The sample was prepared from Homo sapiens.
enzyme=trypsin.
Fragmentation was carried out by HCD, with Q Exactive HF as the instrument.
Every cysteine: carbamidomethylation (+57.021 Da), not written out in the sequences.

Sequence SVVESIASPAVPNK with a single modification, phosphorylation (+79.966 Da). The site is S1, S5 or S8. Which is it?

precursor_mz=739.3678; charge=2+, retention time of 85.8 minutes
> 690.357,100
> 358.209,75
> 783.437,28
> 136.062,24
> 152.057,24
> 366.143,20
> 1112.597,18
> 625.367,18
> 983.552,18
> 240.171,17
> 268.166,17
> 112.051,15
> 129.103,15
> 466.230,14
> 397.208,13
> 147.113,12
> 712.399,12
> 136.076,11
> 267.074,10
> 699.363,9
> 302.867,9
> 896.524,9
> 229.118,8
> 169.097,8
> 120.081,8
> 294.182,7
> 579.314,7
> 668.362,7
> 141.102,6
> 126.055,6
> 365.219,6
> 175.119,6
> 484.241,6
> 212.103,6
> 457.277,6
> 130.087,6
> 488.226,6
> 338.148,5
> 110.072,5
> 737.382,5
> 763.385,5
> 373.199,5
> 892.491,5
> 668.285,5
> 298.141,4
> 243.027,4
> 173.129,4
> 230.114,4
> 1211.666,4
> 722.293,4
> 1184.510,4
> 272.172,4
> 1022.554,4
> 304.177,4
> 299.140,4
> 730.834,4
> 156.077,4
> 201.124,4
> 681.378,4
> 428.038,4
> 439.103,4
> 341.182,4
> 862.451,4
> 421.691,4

Agreement with b3 at 366.143, y10 at 983.552 and y11 at 1112.597 is found for S1 but not for S5. b3 at 366.143, y8 at 783.437 and y11 at 1112.597 will fit S1 but will not fit S8. The modification is located at S1, i.e. S[Phospho]VVESIASPAVPNK.

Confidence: high, 99%
Matched peaks: 129.103 y1-H2O; 130.087 y1-NH3; 147.113 y1; 169.097 b2-H3PO4; 173.129 internal SI-CO; 201.124 internal SI; 212.103 internal PN; 229.118 internal VE; 267.074 b2; 268.166 b3-H3PO4; 338.148 a3; 341.182 y3-NH3; 358.209 y3; 365.219 internal PAVP; 366.143 b3; 397.208 b4-H3PO4; 457.277 y4; 484.241 b5-H3PO4; 625.367 y6; 668.362 b7-H3PO4; 712.399 y7; 783.437 y8; 896.524 y9; 983.552 y10; 1022.554 b11-H3PO4; 1112.597 y11; 1211.666 y12